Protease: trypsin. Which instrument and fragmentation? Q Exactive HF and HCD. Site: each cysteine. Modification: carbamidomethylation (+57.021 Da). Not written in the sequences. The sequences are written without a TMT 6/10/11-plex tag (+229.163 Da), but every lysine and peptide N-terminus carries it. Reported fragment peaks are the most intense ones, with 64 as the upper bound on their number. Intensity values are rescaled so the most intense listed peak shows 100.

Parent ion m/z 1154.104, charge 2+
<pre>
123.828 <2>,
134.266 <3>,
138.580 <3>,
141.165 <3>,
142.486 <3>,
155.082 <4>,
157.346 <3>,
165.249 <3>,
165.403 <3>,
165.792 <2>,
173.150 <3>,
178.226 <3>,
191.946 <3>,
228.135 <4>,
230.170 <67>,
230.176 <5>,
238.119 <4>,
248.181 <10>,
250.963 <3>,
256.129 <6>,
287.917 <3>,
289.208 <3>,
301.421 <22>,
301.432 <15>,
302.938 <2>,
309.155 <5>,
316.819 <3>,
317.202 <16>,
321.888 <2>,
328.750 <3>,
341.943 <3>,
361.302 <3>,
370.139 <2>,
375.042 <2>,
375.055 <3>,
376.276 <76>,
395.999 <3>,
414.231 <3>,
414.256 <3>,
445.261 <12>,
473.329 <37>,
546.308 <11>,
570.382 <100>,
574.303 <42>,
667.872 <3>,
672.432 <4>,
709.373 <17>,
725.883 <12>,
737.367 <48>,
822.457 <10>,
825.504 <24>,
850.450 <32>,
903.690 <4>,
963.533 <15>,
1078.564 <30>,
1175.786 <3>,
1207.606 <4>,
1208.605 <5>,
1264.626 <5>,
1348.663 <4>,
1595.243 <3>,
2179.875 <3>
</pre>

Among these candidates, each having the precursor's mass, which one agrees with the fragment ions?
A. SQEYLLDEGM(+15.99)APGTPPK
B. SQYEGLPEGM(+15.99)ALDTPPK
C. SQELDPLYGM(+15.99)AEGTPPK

Best fit: A
The counts of b and y ions that match are 13 for A, 7 for B and 6 for C.

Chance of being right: 0.99
Labelled peaks: 155.082 = int(PG), 230.170 = cleaved tag, 238.119 = int(PGT-H2O), 256.129 = int(PGT), 289.208 = a1+, 317.202 = b1+, 376.276 = y1+, 445.261 = b2+, 473.329 = y2+, 546.308 = a3+, 570.382 = y3+, 574.303 = b3+, 709.373 = a4+, 737.367 = b4+, 822.457 = a5+, 825.504 = y6+, 850.450 = b5+, 963.533 = b6+, 1078.564 = b7+, 1207.606 = b8+, 1208.605 = b8+ isotope, 1264.626 = b9+